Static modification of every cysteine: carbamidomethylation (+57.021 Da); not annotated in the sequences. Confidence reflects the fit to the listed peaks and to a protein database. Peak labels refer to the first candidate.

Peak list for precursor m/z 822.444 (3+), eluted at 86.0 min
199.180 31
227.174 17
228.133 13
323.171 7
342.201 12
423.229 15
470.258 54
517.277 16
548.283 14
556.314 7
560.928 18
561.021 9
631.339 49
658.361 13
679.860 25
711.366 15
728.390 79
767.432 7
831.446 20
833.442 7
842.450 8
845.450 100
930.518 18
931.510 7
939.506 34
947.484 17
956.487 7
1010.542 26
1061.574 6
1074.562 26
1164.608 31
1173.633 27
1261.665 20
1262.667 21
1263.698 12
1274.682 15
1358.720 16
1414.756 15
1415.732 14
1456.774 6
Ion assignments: y6 = 658.361, y8 = 842.450, y9²⁺ = 470.258, y12 = 1164.608, y13 = 1261.665, y13²⁺ = 631.339, y14 = 1358.720, y14²⁺ = 679.860, y15²⁺ = 728.390, b9 = 939.506, b10 = 1010.542, b7-H2O = 711.366, internal QV = 228.133, internal PPGA = 323.171, internal PPPPGA = 517.277, y13+i = 1262.667
Candidate: EGTLTQVPLAPPPPGAPPSPAPARF 90%
Mods: none | Molecular formula: C114H177N29O32

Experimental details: Organism of origin: Homo sapiens. Recorded for this sample: strain: NB4; material: cells; medium: RPMI-1640; method: label-free nanoLC-MS/MS, Q Exactive, Top10 HCD. Fragmentation used: HCD.